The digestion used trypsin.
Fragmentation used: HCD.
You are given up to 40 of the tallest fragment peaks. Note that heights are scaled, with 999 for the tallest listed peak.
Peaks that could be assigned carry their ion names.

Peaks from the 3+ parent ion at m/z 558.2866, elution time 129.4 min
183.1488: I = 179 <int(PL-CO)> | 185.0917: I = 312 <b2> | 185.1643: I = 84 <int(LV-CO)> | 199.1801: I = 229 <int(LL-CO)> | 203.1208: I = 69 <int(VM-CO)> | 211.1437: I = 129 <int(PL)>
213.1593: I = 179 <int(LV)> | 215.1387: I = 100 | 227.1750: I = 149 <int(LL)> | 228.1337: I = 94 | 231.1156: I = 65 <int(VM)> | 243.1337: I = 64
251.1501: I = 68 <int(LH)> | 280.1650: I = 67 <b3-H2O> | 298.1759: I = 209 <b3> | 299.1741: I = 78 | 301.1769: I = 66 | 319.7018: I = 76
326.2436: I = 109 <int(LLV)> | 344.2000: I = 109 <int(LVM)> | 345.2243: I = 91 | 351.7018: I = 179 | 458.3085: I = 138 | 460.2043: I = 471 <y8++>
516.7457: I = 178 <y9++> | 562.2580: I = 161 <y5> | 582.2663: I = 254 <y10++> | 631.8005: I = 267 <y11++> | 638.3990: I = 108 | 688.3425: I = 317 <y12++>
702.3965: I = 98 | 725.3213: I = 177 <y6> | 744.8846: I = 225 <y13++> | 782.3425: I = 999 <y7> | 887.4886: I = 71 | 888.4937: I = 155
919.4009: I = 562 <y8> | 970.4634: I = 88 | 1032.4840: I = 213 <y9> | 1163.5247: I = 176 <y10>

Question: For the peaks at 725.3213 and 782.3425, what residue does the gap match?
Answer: Observed 57.0212, residue mass 57.0215, matched to glycine (G).

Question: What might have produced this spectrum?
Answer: SPLLVMLHGYGSNER
Confidence: secure, 99%
Looks chimeric with: IESLHEFNPM(ox)LGLR, 3+, precursor 557.96. Ions: b2 (243.1337), y3 (345.2243), y4 (458.3085), y6 (702.3965), b8 (970.4634)